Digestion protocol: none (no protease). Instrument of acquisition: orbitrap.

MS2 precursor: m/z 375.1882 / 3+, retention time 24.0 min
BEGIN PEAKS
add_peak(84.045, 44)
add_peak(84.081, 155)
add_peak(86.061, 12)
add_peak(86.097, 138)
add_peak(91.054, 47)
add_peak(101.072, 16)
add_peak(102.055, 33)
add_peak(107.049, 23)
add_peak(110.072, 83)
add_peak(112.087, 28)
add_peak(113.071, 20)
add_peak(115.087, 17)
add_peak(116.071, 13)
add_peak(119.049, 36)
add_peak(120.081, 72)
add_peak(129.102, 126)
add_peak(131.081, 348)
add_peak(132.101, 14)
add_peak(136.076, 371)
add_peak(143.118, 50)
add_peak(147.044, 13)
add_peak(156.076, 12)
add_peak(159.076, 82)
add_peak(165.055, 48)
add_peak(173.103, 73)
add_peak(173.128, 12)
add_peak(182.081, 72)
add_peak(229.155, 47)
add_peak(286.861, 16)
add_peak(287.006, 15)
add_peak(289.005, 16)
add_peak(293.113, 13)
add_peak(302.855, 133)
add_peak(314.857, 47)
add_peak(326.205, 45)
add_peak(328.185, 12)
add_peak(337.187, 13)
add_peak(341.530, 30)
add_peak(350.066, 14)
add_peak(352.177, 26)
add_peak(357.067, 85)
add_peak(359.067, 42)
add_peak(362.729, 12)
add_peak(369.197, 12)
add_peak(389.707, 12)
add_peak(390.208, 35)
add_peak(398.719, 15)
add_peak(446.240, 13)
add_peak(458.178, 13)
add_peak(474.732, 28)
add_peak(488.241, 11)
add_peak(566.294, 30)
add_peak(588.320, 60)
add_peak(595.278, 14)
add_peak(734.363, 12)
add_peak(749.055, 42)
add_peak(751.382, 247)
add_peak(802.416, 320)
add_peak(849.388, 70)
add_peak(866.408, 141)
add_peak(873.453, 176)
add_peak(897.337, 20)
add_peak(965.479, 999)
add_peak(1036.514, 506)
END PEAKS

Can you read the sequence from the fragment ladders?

The precursor at m/z 375.1882 with charge 3+ has a neutral mass of 1122.543 Da.

y series, read from the C-terminus, starting from water plus a proton (19.018):
y1 182.081: +163.063 = Y
y 595.278: +413.197 = an unassigned stretch
y 751.382: +156.104 = R
y 866.408: +115.026 = D
y 965.479: +99.071 = V
y 1036.514: +71.035 = A
Intact peptide (MH+) less the final y ion: 87.04 = S

These singly charged ions give only part of the sequence: SAVDR[413.197 Da]Y.

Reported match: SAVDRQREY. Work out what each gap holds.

The gap of 413.197 is QRE, calculated 413.202.
Its calculated mass is 1122.542 Da, and the precursor gives 1122.543.

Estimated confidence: near certain
Fragment annotation: 84.045 immonium E-H2O | 101.072 immonium Q | 102.055 immonium E | 112.087 immonium R-NH3 | 131.081 a2+ | 136.076 immonium Y | 159.076 b2+ | 182.081 y1+ | 293.113 y2-H2O+ | 474.732 y7-NH3++ | 595.278 y4+ | 734.363 y5-NH3+ | 751.382 y5+ | 849.388 y6-NH3+ | 866.408 y6+ | 965.479 y7+ | 1036.514 y8+